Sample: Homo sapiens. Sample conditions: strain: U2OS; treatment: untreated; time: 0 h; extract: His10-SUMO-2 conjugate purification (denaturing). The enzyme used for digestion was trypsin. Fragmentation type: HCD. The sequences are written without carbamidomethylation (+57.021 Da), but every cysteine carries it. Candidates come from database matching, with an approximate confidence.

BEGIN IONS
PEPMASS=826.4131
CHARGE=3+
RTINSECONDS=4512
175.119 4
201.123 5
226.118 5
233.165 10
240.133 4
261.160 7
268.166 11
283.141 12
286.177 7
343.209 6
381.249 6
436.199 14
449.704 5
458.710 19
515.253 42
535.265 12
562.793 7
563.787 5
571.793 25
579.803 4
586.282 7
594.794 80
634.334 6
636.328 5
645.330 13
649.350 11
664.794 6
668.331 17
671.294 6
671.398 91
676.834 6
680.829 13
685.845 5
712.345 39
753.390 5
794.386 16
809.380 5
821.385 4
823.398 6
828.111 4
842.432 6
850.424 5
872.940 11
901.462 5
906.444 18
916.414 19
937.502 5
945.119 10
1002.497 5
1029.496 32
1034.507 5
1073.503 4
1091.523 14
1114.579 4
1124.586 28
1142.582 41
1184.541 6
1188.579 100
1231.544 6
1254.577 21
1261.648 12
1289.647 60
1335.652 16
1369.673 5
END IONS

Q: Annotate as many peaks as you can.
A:
* 175.119 = y1
* 436.199 = y4
* 535.265 = y5
* 634.334 = y6
* 906.444 = y9
* 1034.507 = y10
* 1091.523 = y11
* 1188.579 = y12
* 594.794 = y12^2+
* 1335.652 = y13
* 668.331 = y13^2+
* 916.414 = b8
* 458.710 = b8^2+
* 1029.496 = b9
* 515.253 = b9^2+
* 1142.582 = b10
* 571.793 = b10^2+
* 1289.647 = b11
* 645.330 = b11^2+
* 1124.586 = y12-CH4SO
* 586.282 = y12-NH3^2+
* 449.704 = b8-H2O^2+
* 562.793 = b10-H2O^2+
* 636.328 = b11-H2O^2+
* 1369.673 = b12-NH3
* 1114.579 = a10
* 1261.648 = a11
* 233.165 = int(LF-CO)
* 261.160 = int(LF)
* 283.141 = int(PGQ)

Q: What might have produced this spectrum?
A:
1. RMPGQCSVLLFPGQGSQVVGM[+15.9949]GR - 99%

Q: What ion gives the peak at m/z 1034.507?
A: Ion: y10. m/z: 1034.507. Corresponds to the last 10 residues (QGSQVVGMGR), charge 1+.

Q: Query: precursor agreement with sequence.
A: m/z calculated: 826.4119. Resulting error: +1.5 ppm.